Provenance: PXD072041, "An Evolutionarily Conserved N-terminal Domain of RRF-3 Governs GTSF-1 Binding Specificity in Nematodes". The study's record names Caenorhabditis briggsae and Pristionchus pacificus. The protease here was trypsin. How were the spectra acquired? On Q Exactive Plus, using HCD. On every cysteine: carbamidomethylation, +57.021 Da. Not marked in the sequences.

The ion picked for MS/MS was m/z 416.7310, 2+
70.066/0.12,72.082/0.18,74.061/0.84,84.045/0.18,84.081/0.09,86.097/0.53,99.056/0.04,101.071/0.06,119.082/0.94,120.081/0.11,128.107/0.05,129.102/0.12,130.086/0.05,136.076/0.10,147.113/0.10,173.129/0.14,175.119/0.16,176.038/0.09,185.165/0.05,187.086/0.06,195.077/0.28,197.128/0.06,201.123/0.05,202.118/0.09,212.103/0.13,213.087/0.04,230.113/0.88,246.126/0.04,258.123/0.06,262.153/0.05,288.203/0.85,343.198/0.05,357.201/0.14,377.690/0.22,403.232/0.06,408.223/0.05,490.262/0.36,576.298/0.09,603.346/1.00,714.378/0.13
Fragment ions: y5+ (603.35) | b2+ (230.11) | y2+ (288.20) | a1+ (74.06) | Imm-L/I (86.10) | y4+ (490.26) | Imm-Q-NH3 (84.05) | y1+ (175.12) | int(LS-CO) (173.13) | y6-H2O++ (357.20) | b2-H2O+ (212.10) | y6-NH3+ (714.38) | a2+ (202.12) | Imm-Q (101.07) | y3+ (403.23) | int(LS) (201.12) | b3+ (343.20) | b2-NH3+ (213.09)
Top candidate: TQLSDLR (confident, 99%)
PTMs: none; Formula: C34H61N11O13; Calculated mass: 831.4450 Da; Mass error: +2.9 ppm; Share of listed intensity explained: 66%; From protein: Ifa-1 (WBGene00093410, A0A2A6D1W1); Protein's organism: Pristionchus pacificus; Precursor neutral mass: 831.447 Da; Stretches of unproven order: T1-Q2